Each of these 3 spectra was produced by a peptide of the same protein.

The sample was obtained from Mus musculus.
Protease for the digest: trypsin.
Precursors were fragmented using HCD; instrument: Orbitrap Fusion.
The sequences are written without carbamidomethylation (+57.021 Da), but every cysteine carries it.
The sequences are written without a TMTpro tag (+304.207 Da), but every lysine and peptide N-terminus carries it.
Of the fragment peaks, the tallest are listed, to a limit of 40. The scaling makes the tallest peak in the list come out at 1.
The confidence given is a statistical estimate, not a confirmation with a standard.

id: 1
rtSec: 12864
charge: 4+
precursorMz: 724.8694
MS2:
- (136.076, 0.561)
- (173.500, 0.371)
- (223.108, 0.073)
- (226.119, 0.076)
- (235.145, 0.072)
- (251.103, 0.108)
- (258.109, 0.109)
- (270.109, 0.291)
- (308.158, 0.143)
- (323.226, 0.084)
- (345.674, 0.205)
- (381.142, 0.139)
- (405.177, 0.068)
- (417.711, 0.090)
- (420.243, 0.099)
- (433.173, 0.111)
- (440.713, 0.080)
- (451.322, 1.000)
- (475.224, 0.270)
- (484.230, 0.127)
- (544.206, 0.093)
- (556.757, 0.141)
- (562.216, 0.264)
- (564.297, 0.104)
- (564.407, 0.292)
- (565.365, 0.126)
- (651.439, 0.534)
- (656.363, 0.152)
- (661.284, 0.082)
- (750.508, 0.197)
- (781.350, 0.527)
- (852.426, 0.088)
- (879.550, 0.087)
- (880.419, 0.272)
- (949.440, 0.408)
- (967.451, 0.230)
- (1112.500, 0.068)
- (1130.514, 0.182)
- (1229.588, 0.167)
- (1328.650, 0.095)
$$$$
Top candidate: DGSCGVSYVVQEPGDYEVSIK, probability 99%
Peak assignments:
y1 451.322
y2 564.407
y3 651.439
y4 750.508
y5 879.550
y9^2+ 656.363
b1 420.243
b3 564.297
b5 781.350
b6 880.419
b7 967.451
b8 1130.514
b9 1229.588
b10 1328.650
b7-H2O 949.440
b8-H2O 1112.500
a6 852.426
internal SY-CO 223.108
internal SY 251.103
internal QE 258.109
internal PGD 270.109
internal PGDY 433.173
internal PGDYE 562.216
internal PGDYEV 661.284
immonium Y 136.076

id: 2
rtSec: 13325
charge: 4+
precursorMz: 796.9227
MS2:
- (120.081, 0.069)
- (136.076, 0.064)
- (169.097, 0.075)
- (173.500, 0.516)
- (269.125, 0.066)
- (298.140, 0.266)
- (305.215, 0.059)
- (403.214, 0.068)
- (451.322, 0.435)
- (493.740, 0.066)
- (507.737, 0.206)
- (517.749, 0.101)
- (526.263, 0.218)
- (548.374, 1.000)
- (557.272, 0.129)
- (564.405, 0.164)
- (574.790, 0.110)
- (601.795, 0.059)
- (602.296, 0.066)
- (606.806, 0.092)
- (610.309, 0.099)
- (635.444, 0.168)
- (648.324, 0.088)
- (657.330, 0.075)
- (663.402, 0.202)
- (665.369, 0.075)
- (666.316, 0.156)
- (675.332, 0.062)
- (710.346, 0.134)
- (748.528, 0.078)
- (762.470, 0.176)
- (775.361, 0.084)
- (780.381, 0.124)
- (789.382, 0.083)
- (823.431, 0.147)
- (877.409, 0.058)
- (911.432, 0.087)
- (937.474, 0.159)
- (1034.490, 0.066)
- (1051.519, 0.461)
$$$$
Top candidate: ECPEGHVVTYTPM(ox)APGNYLIAIK, probability 99%
Peak assignments:
y1 451.322
y2 564.405
y3 635.444
y4 748.528
b5 877.409
b6^2+ 507.737
b7^2+ 557.272
b8^2+ 606.806
b9^2+ 657.330
b11^2+ 789.382
b13^2+ 911.432
b9-H2O^2+ 648.324
b11-H2O^2+ 780.381
internal PGN 269.125
immonium Y 136.076
intact tag 305.215

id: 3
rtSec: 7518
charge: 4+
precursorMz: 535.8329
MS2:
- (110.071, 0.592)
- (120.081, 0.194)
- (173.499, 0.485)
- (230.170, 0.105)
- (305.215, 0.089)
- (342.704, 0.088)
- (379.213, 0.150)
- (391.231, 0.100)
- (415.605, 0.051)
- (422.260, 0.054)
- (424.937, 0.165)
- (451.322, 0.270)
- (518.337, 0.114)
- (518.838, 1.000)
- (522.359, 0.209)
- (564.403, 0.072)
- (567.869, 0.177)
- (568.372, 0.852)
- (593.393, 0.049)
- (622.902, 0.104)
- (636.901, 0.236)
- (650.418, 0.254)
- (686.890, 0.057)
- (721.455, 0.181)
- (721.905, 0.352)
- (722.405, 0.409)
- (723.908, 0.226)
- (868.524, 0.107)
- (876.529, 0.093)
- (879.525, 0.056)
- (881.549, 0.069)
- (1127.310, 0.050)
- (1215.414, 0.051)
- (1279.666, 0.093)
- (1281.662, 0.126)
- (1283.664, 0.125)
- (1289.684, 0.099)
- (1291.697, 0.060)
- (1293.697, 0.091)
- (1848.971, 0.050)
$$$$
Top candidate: AKLDVHFAGAAK, probability 99%
Peak assignments:
y1 451.322
y2 522.359
y3 593.393
y4 650.418
y5 721.455
y6 868.524
b4^2+ 518.838
b5^2+ 568.372
b6^2+ 636.901
b6^3+ 424.937
immonium H 110.071
immonium F 120.081
intact tag 305.215

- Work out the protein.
  Filamin-C (Flnc, Q8VHX6).